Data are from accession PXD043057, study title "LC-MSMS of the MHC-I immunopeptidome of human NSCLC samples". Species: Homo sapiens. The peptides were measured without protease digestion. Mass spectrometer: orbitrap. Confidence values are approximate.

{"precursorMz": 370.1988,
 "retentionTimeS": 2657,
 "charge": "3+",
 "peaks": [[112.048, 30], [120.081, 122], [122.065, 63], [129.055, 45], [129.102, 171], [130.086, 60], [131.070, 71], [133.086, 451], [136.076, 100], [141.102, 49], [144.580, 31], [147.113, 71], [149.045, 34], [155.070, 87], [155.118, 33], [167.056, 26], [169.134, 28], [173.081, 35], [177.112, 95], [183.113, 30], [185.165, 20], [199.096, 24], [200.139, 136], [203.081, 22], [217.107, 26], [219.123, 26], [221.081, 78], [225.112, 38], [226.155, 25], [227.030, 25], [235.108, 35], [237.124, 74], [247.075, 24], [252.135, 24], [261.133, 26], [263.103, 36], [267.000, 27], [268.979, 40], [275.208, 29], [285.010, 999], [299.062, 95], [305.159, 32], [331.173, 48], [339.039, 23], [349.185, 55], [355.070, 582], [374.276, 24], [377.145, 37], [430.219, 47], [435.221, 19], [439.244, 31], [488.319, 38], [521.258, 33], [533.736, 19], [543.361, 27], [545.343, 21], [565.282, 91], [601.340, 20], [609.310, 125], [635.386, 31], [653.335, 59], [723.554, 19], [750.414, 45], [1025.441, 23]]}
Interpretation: NIMDFNVKK (prob. 90%)
Modifications: none; Calculated mass: 1107.5747 Da; Precursor error: -0.1 ppm; Matched intensity: 15%; Bond coverage: 6 of 8; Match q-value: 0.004; Source protein: Endophilin-B1 (SH3GLB1, Q9Y371); Protein's organism: Homo sapiens; Order taken from the database: N1-M3
Labelled peaks: y1 at 147.113, y2 at 275.208, y3 at 374.276, y4 at 488.319, y5 at 635.386, y6 at 750.414, y1-H2O at 129.102, y1-NH3 at 130.086, a2 at 200.139, F immonium at 120.081